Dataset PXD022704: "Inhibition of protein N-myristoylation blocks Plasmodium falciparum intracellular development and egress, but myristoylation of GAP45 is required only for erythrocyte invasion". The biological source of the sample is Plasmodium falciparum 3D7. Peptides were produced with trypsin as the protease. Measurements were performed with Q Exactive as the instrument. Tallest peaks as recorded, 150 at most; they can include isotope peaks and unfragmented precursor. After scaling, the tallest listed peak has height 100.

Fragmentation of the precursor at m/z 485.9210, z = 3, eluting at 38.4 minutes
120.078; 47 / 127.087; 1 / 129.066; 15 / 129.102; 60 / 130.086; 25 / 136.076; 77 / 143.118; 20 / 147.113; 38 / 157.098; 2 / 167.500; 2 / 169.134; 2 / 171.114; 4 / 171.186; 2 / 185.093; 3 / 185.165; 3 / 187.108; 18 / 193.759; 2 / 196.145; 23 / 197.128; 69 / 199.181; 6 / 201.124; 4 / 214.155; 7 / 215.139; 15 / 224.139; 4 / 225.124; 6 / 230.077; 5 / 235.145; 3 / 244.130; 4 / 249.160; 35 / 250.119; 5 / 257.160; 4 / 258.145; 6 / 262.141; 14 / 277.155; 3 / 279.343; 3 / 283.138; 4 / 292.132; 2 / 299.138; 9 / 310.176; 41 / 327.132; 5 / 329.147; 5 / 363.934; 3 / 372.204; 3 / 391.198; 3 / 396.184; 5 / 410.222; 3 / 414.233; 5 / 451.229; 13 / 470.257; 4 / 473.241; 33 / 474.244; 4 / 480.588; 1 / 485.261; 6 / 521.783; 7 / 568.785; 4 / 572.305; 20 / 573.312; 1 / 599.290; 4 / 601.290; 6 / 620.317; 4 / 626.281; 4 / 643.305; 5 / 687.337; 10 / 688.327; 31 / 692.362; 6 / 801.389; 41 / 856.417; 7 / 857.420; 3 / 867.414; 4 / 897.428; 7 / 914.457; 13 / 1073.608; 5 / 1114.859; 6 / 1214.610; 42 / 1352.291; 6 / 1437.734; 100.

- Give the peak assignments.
  y1 +K = 147.113 | y2 +Y = 310.176 | y3 +Y = 473.241 | y4 +V = 572.305 | y5 +D = 687.337 | y7 +LN = 914.457 | y8++ +K = 521.783 | y10 +GD = 1214.610 | y1-H2O = 129.102 | y1-NH3 = 130.086 | y10-NH3++ = 599.290 | b2-H2O = 224.139 | b2-NH3 = 225.124 | a2 = 214.155 | internal-NDV = 329.147 | internal-IGDK = 414.233 | Imm-Y = 136.076 | y3 13C = 474.244 | y4 13C = 573.312

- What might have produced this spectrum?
  QIGDKLNDVYYK, probability 99%

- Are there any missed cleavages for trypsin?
  n = 1; after K5.